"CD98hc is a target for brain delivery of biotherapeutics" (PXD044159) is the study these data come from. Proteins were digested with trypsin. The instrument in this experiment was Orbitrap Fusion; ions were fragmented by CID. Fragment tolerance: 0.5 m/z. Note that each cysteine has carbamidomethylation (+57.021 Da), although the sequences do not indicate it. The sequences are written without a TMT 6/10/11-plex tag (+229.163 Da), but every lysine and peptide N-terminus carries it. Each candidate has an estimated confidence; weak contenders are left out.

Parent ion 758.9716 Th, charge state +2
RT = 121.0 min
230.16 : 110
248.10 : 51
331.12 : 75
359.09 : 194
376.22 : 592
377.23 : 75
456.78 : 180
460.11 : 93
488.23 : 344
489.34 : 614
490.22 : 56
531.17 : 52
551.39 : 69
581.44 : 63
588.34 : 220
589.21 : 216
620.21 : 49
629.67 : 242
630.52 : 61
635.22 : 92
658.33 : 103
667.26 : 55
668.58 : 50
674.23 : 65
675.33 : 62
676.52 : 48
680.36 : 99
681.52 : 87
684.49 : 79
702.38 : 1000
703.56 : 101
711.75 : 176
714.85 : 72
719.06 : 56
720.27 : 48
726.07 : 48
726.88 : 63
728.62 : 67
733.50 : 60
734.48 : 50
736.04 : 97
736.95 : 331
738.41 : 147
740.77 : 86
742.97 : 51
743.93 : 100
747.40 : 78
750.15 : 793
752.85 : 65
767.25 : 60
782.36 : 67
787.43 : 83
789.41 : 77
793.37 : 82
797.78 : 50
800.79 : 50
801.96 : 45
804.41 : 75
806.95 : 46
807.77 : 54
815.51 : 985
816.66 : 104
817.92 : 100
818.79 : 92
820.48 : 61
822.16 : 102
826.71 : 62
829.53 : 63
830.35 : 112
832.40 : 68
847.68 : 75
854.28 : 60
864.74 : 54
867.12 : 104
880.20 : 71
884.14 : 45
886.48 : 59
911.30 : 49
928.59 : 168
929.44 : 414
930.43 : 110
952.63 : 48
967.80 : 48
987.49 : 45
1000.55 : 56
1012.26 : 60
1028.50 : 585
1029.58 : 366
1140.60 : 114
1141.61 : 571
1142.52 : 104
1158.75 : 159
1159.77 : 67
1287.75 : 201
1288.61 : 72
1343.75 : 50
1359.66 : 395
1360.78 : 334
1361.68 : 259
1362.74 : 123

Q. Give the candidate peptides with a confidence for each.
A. EETLLNVIK [almost certain]

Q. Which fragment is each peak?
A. 331.12 (a(1)), 359.09 (b(1)), 376.22 (y(1)), 377.23 (y(1) M+1), 460.11 (a(2)), 488.23 (b(2)), 489.34 (y(2)), 490.22 (y(2) M+1), 588.34 (y(3)), 589.21 (b(3)), 702.38 (y(4)), 703.56 (y(4) M+1), 750.15 (parent-H2O 2+), 787.43 (a(5)), 815.51 (y(5)), 816.66 (y(5) M+1), 928.59 (y(6)), 929.44 (b(6)), 930.43 (b(6) M+1), 1000.55 (a(7)), 1028.50 (b(7)), 1140.60 (y(8)-H2O), 1141.61 (b(8)), 1142.52 (b(8) M+1), 1158.75 (y(8)), 1159.77 (y(8) M+1)